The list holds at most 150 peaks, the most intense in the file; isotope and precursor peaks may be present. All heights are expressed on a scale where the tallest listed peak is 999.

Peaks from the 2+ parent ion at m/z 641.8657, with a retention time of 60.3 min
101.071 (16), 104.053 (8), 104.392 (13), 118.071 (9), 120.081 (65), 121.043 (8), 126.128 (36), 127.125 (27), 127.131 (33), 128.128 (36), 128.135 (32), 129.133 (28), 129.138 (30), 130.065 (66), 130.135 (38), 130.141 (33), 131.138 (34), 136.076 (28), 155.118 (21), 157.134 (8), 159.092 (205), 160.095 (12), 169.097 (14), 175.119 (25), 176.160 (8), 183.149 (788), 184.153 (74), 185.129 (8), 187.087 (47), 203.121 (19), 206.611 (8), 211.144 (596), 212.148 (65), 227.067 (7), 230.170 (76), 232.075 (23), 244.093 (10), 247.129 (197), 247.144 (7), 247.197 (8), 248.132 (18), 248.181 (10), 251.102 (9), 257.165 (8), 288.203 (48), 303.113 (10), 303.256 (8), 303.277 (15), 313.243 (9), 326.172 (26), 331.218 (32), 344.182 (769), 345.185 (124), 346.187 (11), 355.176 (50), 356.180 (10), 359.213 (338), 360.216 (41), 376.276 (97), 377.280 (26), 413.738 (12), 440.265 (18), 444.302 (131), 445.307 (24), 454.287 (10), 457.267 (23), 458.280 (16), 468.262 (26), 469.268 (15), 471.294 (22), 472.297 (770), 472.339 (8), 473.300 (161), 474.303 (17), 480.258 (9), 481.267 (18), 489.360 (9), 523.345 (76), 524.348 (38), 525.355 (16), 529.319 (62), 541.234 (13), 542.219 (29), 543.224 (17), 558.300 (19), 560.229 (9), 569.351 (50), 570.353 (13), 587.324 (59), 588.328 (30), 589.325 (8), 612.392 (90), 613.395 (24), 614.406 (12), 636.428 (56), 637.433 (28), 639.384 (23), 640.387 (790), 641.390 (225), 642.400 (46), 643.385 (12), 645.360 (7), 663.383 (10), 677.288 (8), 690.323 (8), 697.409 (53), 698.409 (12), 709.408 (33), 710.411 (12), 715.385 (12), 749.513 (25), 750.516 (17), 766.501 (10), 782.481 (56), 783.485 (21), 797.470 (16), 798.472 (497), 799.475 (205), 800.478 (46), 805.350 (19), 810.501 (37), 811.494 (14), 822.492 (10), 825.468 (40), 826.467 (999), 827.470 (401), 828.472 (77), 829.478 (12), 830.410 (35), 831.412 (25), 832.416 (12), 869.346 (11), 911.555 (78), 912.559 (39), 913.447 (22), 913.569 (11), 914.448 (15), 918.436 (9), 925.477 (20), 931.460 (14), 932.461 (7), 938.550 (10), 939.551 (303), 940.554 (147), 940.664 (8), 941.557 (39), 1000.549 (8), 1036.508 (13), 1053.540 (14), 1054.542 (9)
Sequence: [+229.1629]-EIPAWIPLD (near certain)
PTMs: a TMT 6/10/11-plex tag on the N-terminus | Share of listed intensity explained: 72% | Backbone bonds with an ion: 6 of 8 | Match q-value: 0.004 | From protein: Zinc-alpha-2-glycoprotein (Azgp1, Q64726) | Taxon: Mus musculus | Observed mass: 1281.717 Da | Peptide ends: one end was not made by the enzyme | Order not fixed by the main ion series: A4-W5, L8-D9
Marked peaks:
* 126.128 = tag reporter
* 127.125 = tag reporter
* 127.131 = tag reporter
* 128.128 = tag reporter
* 128.135 = tag reporter
* 129.133 = tag reporter
* 129.138 = tag reporter
* 130.135 = tag reporter
* 130.141 = tag reporter
* 131.138 = tag reporter
* 159.092 = W immonium
* 160.095 = W immonium+i
* 169.097 = int PA
* 183.149 = int IP-28
* 184.153 = int IP-28+i
* 211.144 = int IP
* 212.148 = int IP+i
* 230.170 = tag ion
* 247.129 = y2
* 248.132 = y2+i
* 326.172 = y3-18
* 331.218 = a1
* 344.182 = y3
* 345.185 = y3+i
* 346.187 = y3+2i
* 355.176 = int PAW
* 356.180 = int PAW+i
* 359.213 = b1
* 360.216 = b1+i
* 444.302 = a2
* 445.307 = a2+i
* 454.287 = b2-18
* 457.267 = y4
* 468.262 = int IPAW
* 469.268 = int IPAW+i
* 472.297 = b2
* 473.300 = b2+i
* 474.303 = b2+2i
* 569.351 = b3
* 570.353 = b3+i
* 798.472 = a5
* 799.475 = a5+i
* 800.478 = a5+2i
* 826.467 = b5
* 827.470 = b5+i
* 828.472 = b5+2i
* 829.478 = b5+3i
* 911.555 = a6
* 912.559 = a6+i
* 913.569 = a6+2i
* 939.551 = b6
* 940.554 = b6+i
* 941.557 = b6+2i

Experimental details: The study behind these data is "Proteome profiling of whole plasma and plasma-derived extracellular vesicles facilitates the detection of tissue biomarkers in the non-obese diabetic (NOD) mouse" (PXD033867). The specimen is from Mus musculus. Plasma depleted of albumin, transferrin and IgG, TMT 10-plex labelled, peptides fractionated by HiRIEF (IPG 3-10), then LC-MS/MS on Q Exactive HF. Sample conditions: strain: NOD; fraction: HiRIEF fraction 02. Proteins were subjected to digestion with trypsin. The instrument was Q Exactive HF, and the fragmentation method was HCD.